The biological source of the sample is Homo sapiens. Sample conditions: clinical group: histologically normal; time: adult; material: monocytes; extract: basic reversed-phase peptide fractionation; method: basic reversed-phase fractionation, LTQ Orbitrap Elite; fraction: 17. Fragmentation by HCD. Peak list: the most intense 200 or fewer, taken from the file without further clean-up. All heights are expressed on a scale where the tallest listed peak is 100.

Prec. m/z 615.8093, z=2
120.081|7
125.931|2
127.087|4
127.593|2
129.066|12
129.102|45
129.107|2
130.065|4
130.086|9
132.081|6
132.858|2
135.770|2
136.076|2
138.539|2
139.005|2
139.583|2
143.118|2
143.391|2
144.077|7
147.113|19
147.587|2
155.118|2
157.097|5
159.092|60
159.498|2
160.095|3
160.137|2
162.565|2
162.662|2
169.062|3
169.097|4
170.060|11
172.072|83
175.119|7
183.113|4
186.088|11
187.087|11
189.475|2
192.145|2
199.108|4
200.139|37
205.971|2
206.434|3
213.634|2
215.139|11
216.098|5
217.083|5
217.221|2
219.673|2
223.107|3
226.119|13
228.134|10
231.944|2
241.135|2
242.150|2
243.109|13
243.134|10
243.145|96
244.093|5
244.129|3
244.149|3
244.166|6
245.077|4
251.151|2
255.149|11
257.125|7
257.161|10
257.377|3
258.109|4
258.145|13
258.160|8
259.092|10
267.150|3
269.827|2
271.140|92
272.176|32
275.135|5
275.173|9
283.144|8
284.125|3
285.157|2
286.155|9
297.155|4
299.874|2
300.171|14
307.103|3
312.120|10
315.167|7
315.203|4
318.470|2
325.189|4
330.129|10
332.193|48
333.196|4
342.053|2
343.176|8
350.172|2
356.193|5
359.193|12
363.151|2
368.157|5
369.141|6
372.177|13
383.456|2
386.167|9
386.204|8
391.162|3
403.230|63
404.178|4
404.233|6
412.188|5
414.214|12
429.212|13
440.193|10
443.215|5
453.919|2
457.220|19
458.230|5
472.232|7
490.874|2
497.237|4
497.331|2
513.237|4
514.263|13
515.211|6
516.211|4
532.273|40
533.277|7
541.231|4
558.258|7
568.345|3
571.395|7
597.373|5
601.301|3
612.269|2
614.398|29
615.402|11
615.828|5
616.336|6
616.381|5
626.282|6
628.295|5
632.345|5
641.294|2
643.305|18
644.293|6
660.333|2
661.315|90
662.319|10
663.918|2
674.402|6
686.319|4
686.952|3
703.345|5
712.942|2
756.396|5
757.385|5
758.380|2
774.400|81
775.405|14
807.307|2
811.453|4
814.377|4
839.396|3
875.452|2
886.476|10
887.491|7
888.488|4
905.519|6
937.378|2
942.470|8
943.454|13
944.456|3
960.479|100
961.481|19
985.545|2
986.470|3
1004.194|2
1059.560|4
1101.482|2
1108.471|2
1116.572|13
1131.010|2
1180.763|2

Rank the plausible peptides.
(+43.01)-AGVWLEEAGQK (99%)

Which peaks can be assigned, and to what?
[(129.066, "internal AG"), (129.102, "y1-H2O"), (130.086, "y1-NH3"), (144.077, "a2"), (147.113, "y1"), (157.097, "internal GV"), (159.092, "Imm-W"), (160.095, "Imm-W iso1"), (172.072, "b2"), (186.088, "internal GQ"), (215.139, "internal LE-CO"), (243.134, "internal LE"), (243.145, "a3"), (244.149, "a3 iso1"), (257.125, "internal AGQ"), (257.161, "y2-H2O"), (258.109, "internal EAG"), (258.145, "y2-NH3"), (258.160, "internal VW-CO"), (259.092, "internal EE"), (271.140, "b3"), (272.176, "internal WL-CO"), (275.173, "y2"), (286.155, "internal VW"), (300.171, "internal WL"), (312.120, "internal EEA-H2O"), (315.167, "y3-NH3"), (330.129, "internal EEA"), (332.193, "y3"), (333.196, "y3 iso1"), (343.176, "internal GVW"), (372.177, "internal LEE"), (386.167, "internal EAGQ"), (386.204, "y4-NH3"), (403.230, "y4"), (404.233, "y4 iso1"), (429.212, "internal WLE"), (443.215, "internal LEEA"), (457.220, "b4"), (472.232, "y8-NH3++"), (514.263, "y5-H2O"), (532.273, "y5"), (533.277, "y5 iso1"), (558.258, "internal WLEE"), (643.305, "y6-H2O"), (644.293, "y6-NH3"), (661.315, "y6"), (662.319, "y6 iso1"), (756.396, "y7-H2O"), (774.400, "y7"), (775.405, "y7 iso1"), (942.470, "y8-H2O"), (943.454, "y8-NH3"), (944.456, "y8-NH3 iso1"), (960.479, "y8"), (961.481, "y8 iso1"), (1116.572, "y10")]

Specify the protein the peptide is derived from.
Plectin (PLEC, Q15149), residues 3164 to 3174.